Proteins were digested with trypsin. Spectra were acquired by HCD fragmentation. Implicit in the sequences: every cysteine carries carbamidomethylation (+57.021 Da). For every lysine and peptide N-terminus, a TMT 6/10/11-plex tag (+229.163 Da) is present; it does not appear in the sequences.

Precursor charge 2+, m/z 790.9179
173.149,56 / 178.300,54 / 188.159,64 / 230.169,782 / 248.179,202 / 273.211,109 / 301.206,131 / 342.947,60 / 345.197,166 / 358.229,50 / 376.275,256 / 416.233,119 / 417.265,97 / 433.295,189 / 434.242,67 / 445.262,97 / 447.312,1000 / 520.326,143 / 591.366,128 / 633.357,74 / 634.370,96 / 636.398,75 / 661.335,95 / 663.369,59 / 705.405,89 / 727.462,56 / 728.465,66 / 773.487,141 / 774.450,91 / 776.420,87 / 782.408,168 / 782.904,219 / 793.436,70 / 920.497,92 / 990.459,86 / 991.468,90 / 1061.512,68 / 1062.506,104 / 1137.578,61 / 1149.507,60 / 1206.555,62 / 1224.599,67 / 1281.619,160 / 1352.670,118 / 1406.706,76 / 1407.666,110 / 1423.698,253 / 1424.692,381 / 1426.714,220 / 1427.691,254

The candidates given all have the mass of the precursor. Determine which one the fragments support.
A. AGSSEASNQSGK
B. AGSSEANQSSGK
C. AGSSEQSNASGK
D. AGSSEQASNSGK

C: AGSSEQSNASGK. b and y ions with a match: 9 for A, 9 for B, 12 for C and 10 for D.

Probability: 0.99
Peak identities:
  230.17 tag ion
  273.21 a1
  301.21 b1
  358.23 b2
  376.28 y1
  417.27 a3
  433.30 y2
  445.26 b3
  520.33 y3
  591.37 y4
  661.34 b5
  705.41 y5
  782.41 prec-NH3²⁺
  782.90 prec-NH3²⁺ 13C
  920.50 y7
  990.46 b8
  991.47 b8 13C
  1061.51 b9